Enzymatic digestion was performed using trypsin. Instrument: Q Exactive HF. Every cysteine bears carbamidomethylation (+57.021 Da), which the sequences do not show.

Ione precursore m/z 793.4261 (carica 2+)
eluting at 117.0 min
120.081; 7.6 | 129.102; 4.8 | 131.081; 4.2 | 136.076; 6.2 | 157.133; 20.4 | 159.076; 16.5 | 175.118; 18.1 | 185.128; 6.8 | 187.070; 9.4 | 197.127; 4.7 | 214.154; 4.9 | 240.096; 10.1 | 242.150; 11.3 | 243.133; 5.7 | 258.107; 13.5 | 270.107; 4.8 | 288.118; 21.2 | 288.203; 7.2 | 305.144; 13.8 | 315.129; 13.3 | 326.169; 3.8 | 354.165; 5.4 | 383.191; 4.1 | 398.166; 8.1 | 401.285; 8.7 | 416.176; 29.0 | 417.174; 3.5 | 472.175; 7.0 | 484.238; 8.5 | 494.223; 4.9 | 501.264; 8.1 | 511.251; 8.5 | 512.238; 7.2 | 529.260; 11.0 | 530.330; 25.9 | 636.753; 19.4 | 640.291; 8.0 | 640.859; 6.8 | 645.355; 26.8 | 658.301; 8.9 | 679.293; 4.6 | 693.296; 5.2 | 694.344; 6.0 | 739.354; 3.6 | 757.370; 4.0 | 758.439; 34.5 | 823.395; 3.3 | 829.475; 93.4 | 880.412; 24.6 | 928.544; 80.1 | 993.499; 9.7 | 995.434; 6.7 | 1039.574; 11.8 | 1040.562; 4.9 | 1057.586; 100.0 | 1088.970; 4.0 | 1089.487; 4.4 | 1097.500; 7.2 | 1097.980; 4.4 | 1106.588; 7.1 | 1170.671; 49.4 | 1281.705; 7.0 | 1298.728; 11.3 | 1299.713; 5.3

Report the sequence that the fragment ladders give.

The neutral mass of the precursor (m/z 793.4261, 2+) is 1584.838 Da.

Reading from the C-terminal end, the y series starts at water plus a proton (19.018):
y1 175.118: +156.100 = R
y2 288.203: +113.085 = L/I
y3 401.285: +113.082 = L/I
y4 530.330: +129.045 = E
y5 645.355: +115.025 = D
y6 758.439: +113.084 = L/I
y7 829.475: +71.036 = A
y8 928.544: +99.069 = V
y9 1057.586: +129.042 = E
y10 1170.671: +113.085 = L/I
y11 1298.728: +128.057 = Q
From the final y ion to the whole peptide (MH+): 287.12 = a mass that would fit T + W

b series read N-terminus first; origin at a proton (1.007):
b2 159.076: +158.069 = a mass that would fit A + S, or G + T
b3 288.118: +129.042 = E
b4 416.176: +128.058 = Q
b5 529.260: +113.084 = L/I
b6 658.301: +129.041 = E
b7 757.370: +99.069 = V

Together the steps give [158.069]EQLEVALDELLR, with each open stretch written as its mass. L is written for L/I.

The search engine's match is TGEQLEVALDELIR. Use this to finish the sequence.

Gap 158.069 -> TG (158.069)
Total: 1584.836 Da calculated, 1584.838 Da from the precursor.

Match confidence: near certain, 99%
Matched peaks: 131.081: a2; 157.133: int. AL-CO; 159.076: b2; 175.118: y1; 185.128: int. AL; 187.070: int. GE; 214.154: int. QL-CO; 240.096: int. EQ-H2O; 242.150: int. QL; 243.133: int. LE; 258.107: int. EQ; 270.107: b3-H2O; 288.118: b3; 288.203: y2; 315.129: int. GEQ; 398.166: b4-H2O; 401.285: y3; 416.176: b4; 501.264: a5; 511.251: b5-H2O; 512.238: b5-NH3; 529.260: b5; 530.330: y4; 640.291: b6-H2O; 640.859: y11-H2O 2+; 645.355: y5; 658.301: b6; 739.354: b7-H2O; 757.370: b7; 758.439: y6; 829.475: y7; 928.544: y8; 1039.574: y9-H2O; 1040.562: y9-NH3; 1057.586: y9; 1170.671: y10; 1281.705: y11-NH3; 1298.728: y11